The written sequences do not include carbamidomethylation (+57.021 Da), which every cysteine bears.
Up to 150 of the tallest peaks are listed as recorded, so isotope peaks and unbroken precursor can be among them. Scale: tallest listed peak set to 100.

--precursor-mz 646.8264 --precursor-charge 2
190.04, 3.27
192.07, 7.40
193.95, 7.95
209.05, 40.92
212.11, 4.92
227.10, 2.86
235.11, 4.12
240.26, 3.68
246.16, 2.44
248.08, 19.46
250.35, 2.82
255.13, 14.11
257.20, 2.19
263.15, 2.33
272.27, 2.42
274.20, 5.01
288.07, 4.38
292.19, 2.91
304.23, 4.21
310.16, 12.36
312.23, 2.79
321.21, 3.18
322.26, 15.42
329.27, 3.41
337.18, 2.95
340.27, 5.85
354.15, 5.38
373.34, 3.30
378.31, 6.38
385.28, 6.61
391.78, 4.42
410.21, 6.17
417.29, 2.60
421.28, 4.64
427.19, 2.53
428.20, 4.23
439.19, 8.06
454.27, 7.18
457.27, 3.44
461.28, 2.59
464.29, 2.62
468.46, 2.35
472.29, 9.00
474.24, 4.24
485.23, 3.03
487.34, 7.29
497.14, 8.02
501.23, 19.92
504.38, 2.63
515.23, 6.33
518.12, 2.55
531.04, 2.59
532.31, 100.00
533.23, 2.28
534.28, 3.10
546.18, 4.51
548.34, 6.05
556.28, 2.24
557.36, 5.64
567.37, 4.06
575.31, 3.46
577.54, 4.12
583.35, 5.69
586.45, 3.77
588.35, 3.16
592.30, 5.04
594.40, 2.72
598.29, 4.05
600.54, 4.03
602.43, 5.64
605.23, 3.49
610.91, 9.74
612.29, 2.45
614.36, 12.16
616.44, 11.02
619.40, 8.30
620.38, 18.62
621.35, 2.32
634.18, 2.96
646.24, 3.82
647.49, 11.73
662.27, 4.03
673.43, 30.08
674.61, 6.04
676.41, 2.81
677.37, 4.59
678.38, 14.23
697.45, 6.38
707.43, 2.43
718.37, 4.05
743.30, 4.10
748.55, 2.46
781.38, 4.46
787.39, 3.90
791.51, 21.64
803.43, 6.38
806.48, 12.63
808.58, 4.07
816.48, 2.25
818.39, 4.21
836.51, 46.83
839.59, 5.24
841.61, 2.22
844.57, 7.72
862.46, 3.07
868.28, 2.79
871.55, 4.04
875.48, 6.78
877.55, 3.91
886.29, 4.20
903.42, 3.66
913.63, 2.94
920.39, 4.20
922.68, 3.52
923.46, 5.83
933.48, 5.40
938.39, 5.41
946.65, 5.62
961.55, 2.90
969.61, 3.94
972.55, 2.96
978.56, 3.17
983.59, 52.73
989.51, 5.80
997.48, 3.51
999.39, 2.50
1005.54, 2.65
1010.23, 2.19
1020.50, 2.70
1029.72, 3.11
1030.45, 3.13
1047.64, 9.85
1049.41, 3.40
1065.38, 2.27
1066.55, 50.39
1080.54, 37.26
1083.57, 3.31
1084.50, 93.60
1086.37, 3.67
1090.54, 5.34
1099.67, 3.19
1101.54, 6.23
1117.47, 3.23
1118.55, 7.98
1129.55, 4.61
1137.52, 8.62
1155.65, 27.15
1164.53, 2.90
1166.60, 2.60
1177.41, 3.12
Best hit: HATFYGEQLAR
ID confidence: 99%
Other contenders: none found
Mods: none
Precursor mass error: +5.7 ppm
Bonds covered: 9 of 10
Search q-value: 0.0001
Assignments: 246.16 (y2 +AR), 487.34 (y4 +QL), 616.44 (y5 +E), 673.43 (y6 +G), 836.51 (y7 +Y), 983.59 (y8 +F), 1084.50 (y9 +T), 1155.65 (y10 +A), 209.05 (b2 +HA), 310.16 (b3 +T), 457.27 (b4 +F), 620.38 (b5 +Y), 677.37 (b6 +G), 806.48 (b7 +E), 1047.64 (b9 +QL), 1118.55 (b10 +A), 292.19 (b3-H2O), 439.19 (b4-H2O), 1101.54 (b10-NH3), 621.35 (b5 M+1), 674.61 (y6 M+1)

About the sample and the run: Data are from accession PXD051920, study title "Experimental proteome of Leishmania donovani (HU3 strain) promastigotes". This sample is of Leishmania donovani origin. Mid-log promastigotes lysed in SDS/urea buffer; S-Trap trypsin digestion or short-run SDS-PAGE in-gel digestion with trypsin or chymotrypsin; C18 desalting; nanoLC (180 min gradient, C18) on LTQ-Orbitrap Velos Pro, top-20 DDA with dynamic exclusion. Sample conditions: strain: HU3; material: promastigote cells; time: mid-logarithmic growth phase; medium: RPMI with 10% fetal bovine serum and hemin. The sample was digested using trypsin. Acquisition instrument: LTQ Orbitrap Velos. Expect fragment mass errors of up to 0.5 m/z.